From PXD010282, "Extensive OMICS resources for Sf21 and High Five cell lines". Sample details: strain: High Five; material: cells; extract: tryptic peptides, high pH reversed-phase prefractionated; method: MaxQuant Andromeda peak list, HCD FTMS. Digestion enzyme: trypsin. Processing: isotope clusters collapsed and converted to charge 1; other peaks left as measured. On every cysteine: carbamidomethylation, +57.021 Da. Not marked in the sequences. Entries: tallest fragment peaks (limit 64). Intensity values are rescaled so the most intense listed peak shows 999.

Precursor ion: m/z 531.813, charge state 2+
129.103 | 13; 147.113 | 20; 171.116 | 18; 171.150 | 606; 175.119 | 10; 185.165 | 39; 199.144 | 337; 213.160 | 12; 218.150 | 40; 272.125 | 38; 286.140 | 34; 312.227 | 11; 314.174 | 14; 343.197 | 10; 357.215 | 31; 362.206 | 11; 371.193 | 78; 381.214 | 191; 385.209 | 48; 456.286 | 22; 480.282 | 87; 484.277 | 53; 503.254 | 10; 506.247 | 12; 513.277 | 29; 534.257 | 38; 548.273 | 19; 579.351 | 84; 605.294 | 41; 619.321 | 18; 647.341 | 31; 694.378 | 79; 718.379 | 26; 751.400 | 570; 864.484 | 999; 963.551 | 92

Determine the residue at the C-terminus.
K = lysine.

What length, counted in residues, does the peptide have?
A total of 10 residues.

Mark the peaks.
147.113 = y1, 218.150 = y2, 381.214 = y3, 480.282 = y4, 579.351 = y5, 694.378 = y6, 751.400 = y7, 864.484 = y8, 963.551 = y9, 199.144 = b2, 312.227 = b3, 484.277 = b5, 129.103 = y1-H2O, 171.150 = a2, 456.286 = a5, 185.165 = VI-CO internal, 213.160 = VI internal, 272.125 = GDV internal, 286.140 = IGD internal, 314.174 = DVV internal, 362.206 = VVY internal, 371.193 = GDVV internal, 385.209 = VIGD internal

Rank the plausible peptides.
{"VVIGDVVYAK": 0.99}

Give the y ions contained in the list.
y1, y2, y3, y4, y5, y6, y7, y8 and y9.

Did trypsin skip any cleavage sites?
There are none.

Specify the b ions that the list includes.
b2, b3 and b5.